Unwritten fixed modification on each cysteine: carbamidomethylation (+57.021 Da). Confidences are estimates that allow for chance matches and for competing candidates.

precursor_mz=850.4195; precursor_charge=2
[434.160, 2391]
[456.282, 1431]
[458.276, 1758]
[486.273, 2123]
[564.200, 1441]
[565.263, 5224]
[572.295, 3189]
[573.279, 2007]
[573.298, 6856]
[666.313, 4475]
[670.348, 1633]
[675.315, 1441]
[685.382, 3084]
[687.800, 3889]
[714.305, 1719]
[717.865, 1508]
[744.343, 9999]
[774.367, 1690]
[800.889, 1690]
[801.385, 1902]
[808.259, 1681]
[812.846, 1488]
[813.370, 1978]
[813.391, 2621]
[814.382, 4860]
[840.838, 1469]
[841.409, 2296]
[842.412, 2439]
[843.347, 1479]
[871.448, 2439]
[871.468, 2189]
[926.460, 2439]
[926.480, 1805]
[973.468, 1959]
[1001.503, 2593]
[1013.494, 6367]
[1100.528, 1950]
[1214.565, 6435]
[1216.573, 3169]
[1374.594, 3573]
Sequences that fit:
#1 VLLCGGSSLFTGFEGR (0.99)
Molecular formula: C75H118N20O23S
Calculated mass: 1698.8399 Da
Backbone bonds with an ion: 10 of 15
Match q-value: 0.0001
Specificity: one end was not made by the enzyme
Stretches of unproven order: G12-R16
What each peak is:
[434.160, 2391] ?
[456.282, 1431] ?
[458.276, 1758] a4
[486.273, 2123] b4
[564.200, 1441] ?
[565.263, 5224] y5
[572.295, 3189] ?
[573.279, 2007] ?
[573.298, 6856] ?
[666.313, 4475] y6
[670.348, 1633] ?
[675.315, 1441] ?
[685.382, 3084] ?
[687.800, 3889] y13++
[714.305, 1719] ?
[717.865, 1508] ?
[744.343, 9999] y14++
[774.367, 1690] b8
[800.889, 1690] y15++
[801.385, 1902] y15++ isotope
[808.259, 1681] ?
[812.846, 1488] ?
[813.370, 1978] ?
[813.391, 2621] y7
[814.382, 4860] ?
[840.838, 1469] ?
[841.409, 2296] p-H2O++
[842.412, 2439] ?
[843.347, 1479] ?
[871.448, 2439] ?
[871.468, 2189] ?
[926.460, 2439] y8
[926.480, 1805] ?
[973.468, 1959] ?
[1001.503, 2593] ?
[1013.494, 6367] y9
[1100.528, 1950] y10
[1214.565, 6435] y12
[1216.573, 3169] ?
[1374.594, 3573] y13

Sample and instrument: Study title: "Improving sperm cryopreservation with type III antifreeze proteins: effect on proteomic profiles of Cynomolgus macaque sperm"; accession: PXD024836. Sample conditions: organism: Macaca fascicularis; material: sperm. Enzyme used for proteolysis: trypsin. Instrument: timsTOF Pro.